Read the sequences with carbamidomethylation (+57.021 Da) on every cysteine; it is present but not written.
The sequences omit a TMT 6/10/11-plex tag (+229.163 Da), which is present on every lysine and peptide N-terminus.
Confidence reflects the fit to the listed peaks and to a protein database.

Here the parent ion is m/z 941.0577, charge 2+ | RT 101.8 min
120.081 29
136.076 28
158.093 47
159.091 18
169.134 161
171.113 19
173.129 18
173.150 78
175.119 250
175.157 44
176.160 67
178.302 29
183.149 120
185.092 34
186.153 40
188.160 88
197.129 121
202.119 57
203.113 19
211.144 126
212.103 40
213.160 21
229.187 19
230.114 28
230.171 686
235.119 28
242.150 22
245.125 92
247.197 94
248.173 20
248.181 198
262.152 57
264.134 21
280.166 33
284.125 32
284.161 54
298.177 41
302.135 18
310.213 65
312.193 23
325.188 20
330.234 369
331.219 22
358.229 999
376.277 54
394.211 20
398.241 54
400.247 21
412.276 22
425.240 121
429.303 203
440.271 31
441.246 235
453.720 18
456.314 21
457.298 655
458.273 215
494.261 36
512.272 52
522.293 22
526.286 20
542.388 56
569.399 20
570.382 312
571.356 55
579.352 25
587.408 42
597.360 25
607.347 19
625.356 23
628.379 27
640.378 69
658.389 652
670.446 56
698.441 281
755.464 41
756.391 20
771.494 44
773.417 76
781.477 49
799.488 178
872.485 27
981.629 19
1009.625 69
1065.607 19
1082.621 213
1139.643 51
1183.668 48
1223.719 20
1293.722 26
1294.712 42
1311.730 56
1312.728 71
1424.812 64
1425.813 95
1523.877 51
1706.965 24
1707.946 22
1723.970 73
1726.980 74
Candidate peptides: {"QVIQTPLVDSLPVSR": 0.99}
Modifications: only the fixed ones
Calculated monoisotopic mass: 1880.0934 Da
Share of listed intensity explained: 82%
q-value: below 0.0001
Residues the ladder does not order: P6-L7, P12-V13
Peak labels: 158.09 [y1-NH3]; 169.13 [PV-CO internal]; 175.12 [y1]; 183.15 [PL-CO internal]; 197.13 [PV internal]; 202.12 [QT-CO internal]; 211.14 [PL internal]; 212.10 [QT-H2O internal]; 213.16 [VI internal]; 230.11 [QT internal]; 230.17 [tag ion]; 242.15 [IQ internal]; 245.13 [y2-NH3]; 262.15 [y2]; 280.17 [SLP-H2O internal]; 284.13 [VDS-H2O internal]; 284.16 [PVS internal]; 298.18 [SLP internal]; 302.14 [VDS internal]; 310.21 [PLV internal]; 312.19 [TPL internal]; 330.23 [a1]; 358.23 [b1]; 425.24 [PLVD internal]; 429.30 [a2]; 440.27 [b2-NH3]; 441.25 [y4-NH3]; 457.30 [b2]; 458.27 [y4]; 512.27 [PLVDS internal]; 542.39 [a3]; 570.38 [b3]; 571.36 [y5]; 625.36 [PLVDSL internal]; 640.38 [y6-H2O]; 658.39 [y6]; 670.45 [a4]; 698.44 [b4]; 756.39 [y7-NH3]; 771.49 [a5]; 773.42 [y7]; 781.48 [b5-H2O]; 799.49 [b5]; 872.49 [y8]; 981.63 [a7]; 1009.63 [b7]; 1082.62 [y10]; 1183.67 [y11]; 1223.72 [b9]; 1293.72 [b10-NH3]; 1294.71 [y12-NH3]; 1311.73 [y12]; 1312.73 [y12 13C]; 1424.81 [y13]; 1425.81 [y13 13C]; 1523.88 [y14]

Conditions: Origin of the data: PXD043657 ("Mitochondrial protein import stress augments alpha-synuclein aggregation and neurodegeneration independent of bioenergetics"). This sample is of Mus musculus origin. Triton X-100 insoluble spinal cord fraction, EasyPep trypsin/Lys-C digestion, TMT labelling, pooled, high-pH reversed-phase fractionation into 8 fractions, 135 min nanoLC gradient, Orbitrap Fusion Lumos, MS2 at 50k resolution. Conditions of this sample: material: spinal cord, Triton X-100 insoluble fraction; extract: 0.5% Triton X-100 insoluble fraction. Digested with trypsin. Recorded on Orbitrap Fusion Lumos.